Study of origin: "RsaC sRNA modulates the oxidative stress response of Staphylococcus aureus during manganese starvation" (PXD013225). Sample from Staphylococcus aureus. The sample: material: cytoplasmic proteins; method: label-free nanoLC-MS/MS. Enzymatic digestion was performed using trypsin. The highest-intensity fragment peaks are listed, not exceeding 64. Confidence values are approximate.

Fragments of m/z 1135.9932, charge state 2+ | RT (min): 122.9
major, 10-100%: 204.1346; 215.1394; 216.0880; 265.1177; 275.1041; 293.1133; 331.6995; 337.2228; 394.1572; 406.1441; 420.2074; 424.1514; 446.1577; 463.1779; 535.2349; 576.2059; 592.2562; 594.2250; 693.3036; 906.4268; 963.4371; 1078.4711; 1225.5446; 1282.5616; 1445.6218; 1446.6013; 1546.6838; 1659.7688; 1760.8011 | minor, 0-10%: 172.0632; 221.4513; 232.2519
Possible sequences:
1. EYMSTLTYGFN[Deamidated]GNVTGDDTGK (0.99)
Elemental formula: C97H143N23O38S
Precursor neutral mass: 2269.972 Da
Order taken from the database: E1-Y2, N13-V14, D18-T19, G20-K21
Peak identities: 1282.56 y13 | 1078.47 y11 | 963.44 y10 | 1445.62 y14 | 1546.68 y15 | 693.30 y7 | 592.26 y6 | 293.11 b2 | 1225.54 y12 | 265.12 a2 | 1659.77 y16 | 420.21 y4 | 406.14 b3-H2O | 204.13 y2 | 1760.80 y17 | 424.15 b3 | 906.43 y9 | 594.23 b5-H2O | 215.14 int(TL) | 275.10 b2-H2O | 535.23 y5